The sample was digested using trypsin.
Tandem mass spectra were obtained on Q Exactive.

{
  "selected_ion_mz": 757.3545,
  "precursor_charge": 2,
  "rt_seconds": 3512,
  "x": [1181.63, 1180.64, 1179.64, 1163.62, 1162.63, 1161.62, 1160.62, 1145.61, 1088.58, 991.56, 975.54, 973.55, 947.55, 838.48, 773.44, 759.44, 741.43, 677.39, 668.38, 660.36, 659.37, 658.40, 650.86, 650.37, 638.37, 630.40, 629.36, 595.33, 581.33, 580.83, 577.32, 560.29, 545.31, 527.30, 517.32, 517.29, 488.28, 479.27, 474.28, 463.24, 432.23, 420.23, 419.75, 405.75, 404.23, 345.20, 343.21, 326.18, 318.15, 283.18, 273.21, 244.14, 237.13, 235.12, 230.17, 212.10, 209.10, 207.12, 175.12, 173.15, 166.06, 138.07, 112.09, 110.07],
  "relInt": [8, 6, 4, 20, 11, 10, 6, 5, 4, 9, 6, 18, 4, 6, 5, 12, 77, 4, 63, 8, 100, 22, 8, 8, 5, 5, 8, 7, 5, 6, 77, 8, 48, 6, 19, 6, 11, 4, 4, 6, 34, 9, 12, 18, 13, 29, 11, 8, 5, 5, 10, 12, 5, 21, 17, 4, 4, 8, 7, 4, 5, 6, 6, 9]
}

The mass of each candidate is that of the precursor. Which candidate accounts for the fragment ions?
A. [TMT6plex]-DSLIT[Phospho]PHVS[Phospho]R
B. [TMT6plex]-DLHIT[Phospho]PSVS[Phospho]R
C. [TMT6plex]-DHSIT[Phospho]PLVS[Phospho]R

Option A: [TMT6plex]-DSLIT[Phospho]PHVS[Phospho]R. Matched b and y ions by option: 5 for A, 3 for B and 2 for C.

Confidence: confident, 99%
Fragment ions: 110.07: Imm-H, 112.09: Imm-R-NH3, 175.12: y1, 207.12: int(PH-CO), 230.17: intact tag, 235.12: int(PH), 237.13: int(HV), 244.14: y2-H3PO4, 343.21: y3-H3PO4, 345.20: b1, 404.23: a2, 432.23: b2, 488.28: b7-H3PO4 2+, 517.32: a3, 527.30: b3-H2O, 545.31: b3, 577.32: y5-H3PO4, 630.40: a4, 658.40: b4, 741.43: b5-H3PO4, 838.48: b6-H3PO4, 975.54: b7-H3PO4